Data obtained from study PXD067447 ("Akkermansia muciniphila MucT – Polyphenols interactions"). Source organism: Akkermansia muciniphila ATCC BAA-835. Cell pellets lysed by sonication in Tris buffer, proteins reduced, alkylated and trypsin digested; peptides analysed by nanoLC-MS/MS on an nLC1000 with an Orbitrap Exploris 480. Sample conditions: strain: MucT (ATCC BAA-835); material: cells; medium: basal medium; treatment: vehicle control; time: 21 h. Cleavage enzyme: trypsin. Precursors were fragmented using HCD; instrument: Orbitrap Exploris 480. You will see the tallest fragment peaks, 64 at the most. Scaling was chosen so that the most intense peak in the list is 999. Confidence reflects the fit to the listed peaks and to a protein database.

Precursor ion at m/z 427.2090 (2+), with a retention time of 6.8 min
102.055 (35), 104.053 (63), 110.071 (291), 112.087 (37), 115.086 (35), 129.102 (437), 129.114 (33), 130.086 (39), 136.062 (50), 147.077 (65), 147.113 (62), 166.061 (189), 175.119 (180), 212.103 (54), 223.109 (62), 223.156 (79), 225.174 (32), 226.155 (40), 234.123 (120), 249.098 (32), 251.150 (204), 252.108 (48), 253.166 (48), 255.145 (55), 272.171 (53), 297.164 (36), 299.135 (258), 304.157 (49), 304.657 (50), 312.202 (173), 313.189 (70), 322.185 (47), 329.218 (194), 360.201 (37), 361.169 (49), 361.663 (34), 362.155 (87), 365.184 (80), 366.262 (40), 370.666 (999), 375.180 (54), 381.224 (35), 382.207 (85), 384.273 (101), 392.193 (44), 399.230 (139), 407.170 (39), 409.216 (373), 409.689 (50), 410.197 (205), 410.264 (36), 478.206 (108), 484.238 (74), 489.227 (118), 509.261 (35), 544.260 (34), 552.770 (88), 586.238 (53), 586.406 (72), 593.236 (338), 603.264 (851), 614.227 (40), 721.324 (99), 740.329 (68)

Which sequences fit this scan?
- IHNNCPR [0.99]

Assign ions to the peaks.
imm. H = 110.071; imm. R-17 = 112.087; imm. R = 129.114; y1 = 175.119; a2 = 223.156; b2 = 251.150; int HN = 252.108; y2-17 = 255.145; y2 = 272.171; y6-17^2 = 362.155; y6^2 = 370.666; y3 = 375.180; y4 = 489.227; y5-17 = 586.238; y5 = 603.264; y6 = 740.329
Probable co-eluting peptide: MKDACER, charge 2, m/z 426.69; its peaks: y3 = 407.170; y4 = 478.206; y5 = 593.236; y6 = 721.324